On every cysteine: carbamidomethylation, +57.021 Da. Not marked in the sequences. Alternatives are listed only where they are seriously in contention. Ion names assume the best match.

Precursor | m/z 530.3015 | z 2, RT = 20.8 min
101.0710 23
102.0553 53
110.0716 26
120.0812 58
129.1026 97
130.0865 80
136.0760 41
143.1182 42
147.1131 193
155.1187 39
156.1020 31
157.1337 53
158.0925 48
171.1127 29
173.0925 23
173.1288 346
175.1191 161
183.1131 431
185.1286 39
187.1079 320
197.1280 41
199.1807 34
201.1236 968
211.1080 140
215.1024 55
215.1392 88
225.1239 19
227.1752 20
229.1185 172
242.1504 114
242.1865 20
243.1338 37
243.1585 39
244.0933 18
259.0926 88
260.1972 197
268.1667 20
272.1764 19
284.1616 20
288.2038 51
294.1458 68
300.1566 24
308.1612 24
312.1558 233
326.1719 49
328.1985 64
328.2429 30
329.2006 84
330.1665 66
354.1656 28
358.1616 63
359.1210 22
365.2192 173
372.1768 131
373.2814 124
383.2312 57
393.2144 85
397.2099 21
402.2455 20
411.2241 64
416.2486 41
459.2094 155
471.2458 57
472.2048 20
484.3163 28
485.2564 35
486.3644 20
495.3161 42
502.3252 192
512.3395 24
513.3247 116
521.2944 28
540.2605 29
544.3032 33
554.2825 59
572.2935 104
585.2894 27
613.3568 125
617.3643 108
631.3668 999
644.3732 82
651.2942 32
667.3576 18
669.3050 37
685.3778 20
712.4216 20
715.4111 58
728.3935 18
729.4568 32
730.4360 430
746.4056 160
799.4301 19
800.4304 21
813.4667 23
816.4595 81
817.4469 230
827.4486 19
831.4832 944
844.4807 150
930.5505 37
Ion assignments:
147.1131: y1 +K
260.1972: y2 +I
373.2814: y3 +I
502.3252: y4 +E
631.3668: y5 +E
730.4360: y6 +V
831.4832: y7 +T
416.2486: y7++
930.5505: y8 +V
229.1185: b2 +EV
330.1665: b3 +T
129.1026: y1-H2O
130.0865: y1-NH3
242.1865: y2-H2O
484.3163: y4-H2O
613.3568: y5-H2O
712.4216: y6-H2O
813.4667: y7-H2O
211.1080: b2-H2O
312.1558: b3-H2O
411.2241: b4-H2O
669.3050: b6-H2O
102.0553: a1
201.1236: a2
521.2944: parent-H2O++
199.1807: int. II-CO
215.1392: int. EI-CO
225.1239: int. EI-H2O
227.1752: int. II
243.1338: int. EI
259.0926: int. EE
354.1656: int. EEI-H2O
358.1616: int. VEE
372.1768: int. EEI
459.2094: int. TVEE
471.2458: int. VEEI
Candidates:
1. EVTVEEIIK (confidence 99%)
Elemental formula: C47H82N10O17
Monoisotopic mass: 1058.5859 Da
Precursor error: +2.4 ppm
Share of listed intensity explained: 58%
Cleavages seen: 8 of 8
From protein: Pyruvate formate-lyase-activating enzyme (VC_1869, Q9KQX8)
Position in protein: 50-58
Neutral mass: 1058.588 Da

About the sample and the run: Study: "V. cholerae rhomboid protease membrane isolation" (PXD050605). Sample: Vibrio cholerae O1 biovar El Tor str. N16961. Digest: trypsin. These spectra were measured on Orbitrap Fusion Lumos.